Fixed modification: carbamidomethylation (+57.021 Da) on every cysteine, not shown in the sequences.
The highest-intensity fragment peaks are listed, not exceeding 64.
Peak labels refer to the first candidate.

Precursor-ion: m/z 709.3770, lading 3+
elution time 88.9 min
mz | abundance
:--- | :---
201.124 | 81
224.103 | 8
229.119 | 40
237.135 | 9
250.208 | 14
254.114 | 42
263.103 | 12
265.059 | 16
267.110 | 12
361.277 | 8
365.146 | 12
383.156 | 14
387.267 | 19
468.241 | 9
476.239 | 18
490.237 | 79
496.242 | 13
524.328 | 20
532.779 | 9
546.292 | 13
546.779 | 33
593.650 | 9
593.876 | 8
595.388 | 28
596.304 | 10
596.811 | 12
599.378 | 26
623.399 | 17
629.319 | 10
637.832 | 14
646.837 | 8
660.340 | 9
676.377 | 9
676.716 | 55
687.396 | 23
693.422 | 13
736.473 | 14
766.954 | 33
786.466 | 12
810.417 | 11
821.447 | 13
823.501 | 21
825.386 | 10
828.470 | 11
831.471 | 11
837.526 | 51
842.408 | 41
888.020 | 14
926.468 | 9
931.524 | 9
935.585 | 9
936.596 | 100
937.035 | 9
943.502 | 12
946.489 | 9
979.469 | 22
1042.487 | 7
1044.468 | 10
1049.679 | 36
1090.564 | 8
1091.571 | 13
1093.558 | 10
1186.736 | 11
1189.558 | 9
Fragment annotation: [(250.208, "y(2)+ +VK[Label:2H(4)]"), (387.267, "y(3)+ +H"), (524.328, "y(4)+ +H"), (623.399, "y(5)+ +V"), (736.473, "y(6)+ +I"), (837.526, "y(7)+ +T"), (936.596, "y(8)+ +V"), (1049.679, "y(9)+ +I"), (1186.736, "y(10)+ +H"), (593.876, "y(10)++"), (693.422, "y(12)++ +AQ"), (766.954, "y(13)++ +F"), (823.501, "y(14)++ +L"), (888.020, "y(15)++ +E"), (931.524, "y(16)++ +S"), (265.059, "b(2)+ +S[Phospho]P"), (254.114, "b(3)-H3PO4+"), (383.156, "b(4)-H3PO4+"), (496.242, "b(5)-H3PO4+"), (842.408, "b(8)-H3PO4+"), (979.469, "b(9)-H3PO4+"), (490.237, "b(9)-H3PO4++"), (546.779, "b(10)-H3PO4++"), (646.837, "b(12)-H3PO4++"), (821.447, "b(15)-H3PO4++"), (676.716, "parent-H3PO4+++"), (201.124, "int VT"), (237.135, "int VH")]
Assignment: S[Phospho]PSELFAQHIVTIVHHVK[Label:2H(4)] (secure, 98%)
Modified residues: phosphorylation on S1 and a SILAC label on K18 | Molecular formula: C94H145[2H]4N26O28P | Monoisotopic mass: 2125.1023 Da | Precursor mass error: +3.2 ppm | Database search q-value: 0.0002 | Protein: Thyroid hormone receptor-associated protein 3 (THRAP3, Q9Y2W1) | Protein positions: 622-639 | Species: Homo sapiens | Measured neutral mass: 2125.109 Da

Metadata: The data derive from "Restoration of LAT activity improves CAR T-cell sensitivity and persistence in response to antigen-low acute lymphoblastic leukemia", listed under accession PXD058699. Taxonomy: Homo sapiens. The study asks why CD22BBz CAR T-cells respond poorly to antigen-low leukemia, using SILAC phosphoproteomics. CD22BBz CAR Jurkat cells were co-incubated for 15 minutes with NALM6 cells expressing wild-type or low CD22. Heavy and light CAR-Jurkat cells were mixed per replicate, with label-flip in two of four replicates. Sample details: strain: Jurkat (CD22BBz CAR clone) co-incubated with NALM6; material: cells; time: 15 min co-incubation; extract: phosphopeptides (TiO2 and Fe-NTA enrichment); fraction: high pH fraction 11. Digestion: trypsin. MS/MS on Q Exactive HF-X, fragmentation by HCD.